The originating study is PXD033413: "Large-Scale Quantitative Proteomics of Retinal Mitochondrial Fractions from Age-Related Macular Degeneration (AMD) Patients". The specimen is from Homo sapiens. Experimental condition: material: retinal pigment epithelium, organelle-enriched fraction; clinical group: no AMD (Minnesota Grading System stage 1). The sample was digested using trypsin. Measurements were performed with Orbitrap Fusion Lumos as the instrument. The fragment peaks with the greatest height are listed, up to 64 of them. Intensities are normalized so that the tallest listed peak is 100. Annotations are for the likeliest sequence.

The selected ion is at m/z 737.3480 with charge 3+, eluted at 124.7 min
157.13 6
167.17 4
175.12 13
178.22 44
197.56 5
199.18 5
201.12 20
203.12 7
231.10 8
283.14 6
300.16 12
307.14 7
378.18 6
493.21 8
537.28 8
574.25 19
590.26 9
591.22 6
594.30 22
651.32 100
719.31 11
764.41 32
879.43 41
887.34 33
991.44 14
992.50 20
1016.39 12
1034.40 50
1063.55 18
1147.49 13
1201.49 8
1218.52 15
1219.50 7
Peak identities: {"y1 +R": 175.12, "y4 +TNF": 537.28, "y5 +G": 594.30, "y6 +G": 651.32, "y7 +L": 764.41, "y8 +D": 879.43, "y9 +L": 992.50, "y10 +A": 1063.55, "b9": 887.34, "b10 +F": 1034.40, "b11 +L": 1147.49, "b12 +A": 1218.52, "b10-18": 1016.39, "b12-17": 1201.49, "internal-TE": 231.10, "internal-ALD": 300.16}
Assignment: TPDGTENGDFLALDLGGTNFR
Reliability: very strong
Elemental formula: C95H144N26O35; Precursor mass error: -3.0 ppm; Matched intensity: 69%; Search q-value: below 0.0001; Stretches of unproven order: T1-D9, T18-F20